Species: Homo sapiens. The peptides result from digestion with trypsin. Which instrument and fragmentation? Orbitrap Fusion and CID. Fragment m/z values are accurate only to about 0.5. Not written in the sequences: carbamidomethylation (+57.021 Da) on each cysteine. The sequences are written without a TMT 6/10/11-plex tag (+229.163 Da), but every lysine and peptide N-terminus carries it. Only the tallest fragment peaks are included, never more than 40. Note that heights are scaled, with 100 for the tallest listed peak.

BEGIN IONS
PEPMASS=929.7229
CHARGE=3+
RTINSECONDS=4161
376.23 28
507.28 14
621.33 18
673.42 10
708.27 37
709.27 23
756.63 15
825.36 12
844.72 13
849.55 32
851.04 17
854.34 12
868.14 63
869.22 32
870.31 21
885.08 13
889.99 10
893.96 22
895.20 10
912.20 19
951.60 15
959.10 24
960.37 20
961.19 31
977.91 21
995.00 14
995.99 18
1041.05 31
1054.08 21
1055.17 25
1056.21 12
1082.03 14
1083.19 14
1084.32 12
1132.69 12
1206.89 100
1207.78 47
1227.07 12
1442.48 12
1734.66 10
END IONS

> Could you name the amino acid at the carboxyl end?
Lysine, symbol K.

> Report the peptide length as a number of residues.
It has 20 residues.

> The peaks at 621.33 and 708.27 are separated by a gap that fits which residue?
The gap amounts to 86.94; the matching residue is serine (S) at residue mass 87.03.

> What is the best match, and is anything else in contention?
TACGDCTSGSSECMWCSNMK
Confidence in the match: highly likely
Competing matches: none

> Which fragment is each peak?
376.23: y1
507.28: y2
621.33: y3
673.42: y8²⁺
708.27: y4
844.72: y12-NH3²⁺ or y12-H2O²⁺
868.14: y5
869.22: y5+i
960.37: b15²⁺
1206.89: b19²⁺
1442.48: b12

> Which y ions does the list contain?
y1, y2, y3, y4, y5 and y8.